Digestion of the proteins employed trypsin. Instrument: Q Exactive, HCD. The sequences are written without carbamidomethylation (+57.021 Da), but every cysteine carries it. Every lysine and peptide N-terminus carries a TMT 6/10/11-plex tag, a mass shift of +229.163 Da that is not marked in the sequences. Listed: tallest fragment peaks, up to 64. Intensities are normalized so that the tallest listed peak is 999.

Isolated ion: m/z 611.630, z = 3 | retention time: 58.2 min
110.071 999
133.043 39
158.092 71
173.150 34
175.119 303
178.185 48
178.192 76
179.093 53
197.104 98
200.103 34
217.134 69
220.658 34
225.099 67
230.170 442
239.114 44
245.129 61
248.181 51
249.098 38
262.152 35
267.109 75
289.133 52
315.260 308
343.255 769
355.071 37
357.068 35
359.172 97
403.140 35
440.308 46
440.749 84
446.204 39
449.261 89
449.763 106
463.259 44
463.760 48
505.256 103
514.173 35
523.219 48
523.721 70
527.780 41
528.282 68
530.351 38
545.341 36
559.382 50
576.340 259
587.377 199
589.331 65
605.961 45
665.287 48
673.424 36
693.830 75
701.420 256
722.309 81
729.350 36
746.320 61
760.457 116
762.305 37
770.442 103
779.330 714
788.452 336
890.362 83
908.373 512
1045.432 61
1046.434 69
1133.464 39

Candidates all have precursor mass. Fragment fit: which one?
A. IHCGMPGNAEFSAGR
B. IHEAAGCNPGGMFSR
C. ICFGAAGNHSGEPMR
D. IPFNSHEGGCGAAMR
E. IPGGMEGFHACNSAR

D
Matched b and y ions by option: 2 for A, 3 for B, 2 for C, 15 for D and 4 for E.

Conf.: 99%
Fragment annotation: 175.119 [y1], 505.256 [y5], 665.287 [y6], 722.309 [y7], 779.330 [y8], 908.373 [y9], 1045.432 [y10], 523.219 [y10^2+], 343.255 [b1], 440.308 [b2], 587.377 [b3], 701.420 [b4], 788.452 [b5], 463.259 [b6^2+], 527.780 [b7^2+], 158.092 [y1-NH3], 289.133 [y2-NH3], 762.305 [y8-NH3], 890.362 [y9-H2O], 770.442 [b5-H2O], 315.260 [a1], 559.382 [a3], 673.424 [a4], 760.457 [a5], 197.104 [int. SH-CO], 200.103 [int. GAA], 217.134 [int. PF-CO], 225.099 [int. SH], 239.114 [int. HE-CO], 245.129 [int. PF], 249.098 [int. HE-H2O], 267.109 [int. HE], 359.172 [int. PFN], 446.204 [int. PFNS], 110.071 [imm. H], 133.043 [imm. C(cam)], 230.170 [cleaved tag], 463.760 [b6^2+ isotope], 1046.434 [y10 isotope]